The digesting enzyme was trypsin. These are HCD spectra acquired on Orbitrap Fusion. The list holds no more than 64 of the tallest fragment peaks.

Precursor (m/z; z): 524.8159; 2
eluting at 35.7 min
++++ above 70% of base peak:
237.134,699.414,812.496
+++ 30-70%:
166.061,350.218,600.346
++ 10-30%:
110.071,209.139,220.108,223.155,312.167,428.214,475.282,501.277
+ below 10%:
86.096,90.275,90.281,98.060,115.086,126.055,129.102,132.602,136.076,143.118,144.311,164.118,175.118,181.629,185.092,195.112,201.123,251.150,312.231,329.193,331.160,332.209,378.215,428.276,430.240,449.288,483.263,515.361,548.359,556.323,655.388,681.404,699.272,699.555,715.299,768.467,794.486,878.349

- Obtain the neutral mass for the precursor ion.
  1047.617 Da, which is the difference m/z − 1.00728 multiplied by 2.

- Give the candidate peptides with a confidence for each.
  VHIVVATPGR (very high, 99%)

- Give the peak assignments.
  86.096 immonium L/I; 110.071 immonium H; 175.118 y1; 209.139 a2; 223.155 int. HI-CO; 237.134 b2; 251.150 int. HI; 312.167 y3-NH3; 329.193 y3; 332.209 b3-H2O; 350.218 b3; 430.240 y4; 449.288 b4; 475.282 y9++; 483.263 y5-H2O; 501.277 y5; 548.359 b5; 600.346 y6; 681.404 y7-H2O; 699.414 y7; 794.486 y8-H2O; 812.496 y8

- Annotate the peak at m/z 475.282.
  m/z 475.282: y9++, the last 9 residues (HIVVATPGR), charge 2+.

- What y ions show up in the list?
  y1, y3, y4, y5, y6, y7, y8 and y9.